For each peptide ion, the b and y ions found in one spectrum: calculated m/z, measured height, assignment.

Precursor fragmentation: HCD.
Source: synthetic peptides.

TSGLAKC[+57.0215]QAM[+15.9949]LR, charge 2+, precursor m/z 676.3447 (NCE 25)
175.119 17 [y1];
189.087 5 [b2];
246.108 22 [b3];
288.203 7 [y2];
359.193 21 [b4];
430.230 38 [b5];
435.238 6 [y3];
461.733 20 [y7²⁺];
497.252 40 [y8²⁺];
506.276 11 [y4];
553.794 19 [y9²⁺];
558.325 12 [b6];
582.305 82 [y10²⁺];
625.821 25 [y11²⁺];
634.334 23 [y5];
718.355 13 [b7];
794.365 100 [y6];
846.414 4 [b8];
917.451 5 [b9];
922.460 58 [y7];
993.497 50 [y8];
1163.602 4 [y10];
1177.570 9 [b11]

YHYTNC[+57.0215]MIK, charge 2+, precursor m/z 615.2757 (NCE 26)
147.113 8 [y1];
260.197 5 [y2];
301.130 77 [b2];
391.237 2 [y3];
420.161 2 [b6²⁺];
464.193 14 [b3];
485.681 1 [b7²⁺];
533.744 58 [y8²⁺];
551.268 2 [y4];
565.241 1 [b4];
665.311 5 [y5];
679.283 1 [b5];
766.359 24 [y6];
839.314 5 [b6];
929.422 100 [y7];
970.355 8 [b7];
1066.481 2 [y8];
1083.439 6 [b8]

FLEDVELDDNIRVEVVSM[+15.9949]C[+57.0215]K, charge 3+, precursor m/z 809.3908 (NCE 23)
147.113 10 [y1];
261.160 46 [b2];
390.202 8 [b3];
505.229 6 [b4];
604.298 9 [b5];
733.361 11 [y12²⁺];
846.424 7 [b7];
847.416 34 [y14²⁺];
911.937 70 [y15²⁺];
961.451 24 [b8];
961.471 24 [y16²⁺];
1018.985 39 [y17²⁺];
1083.506 100 [y18²⁺]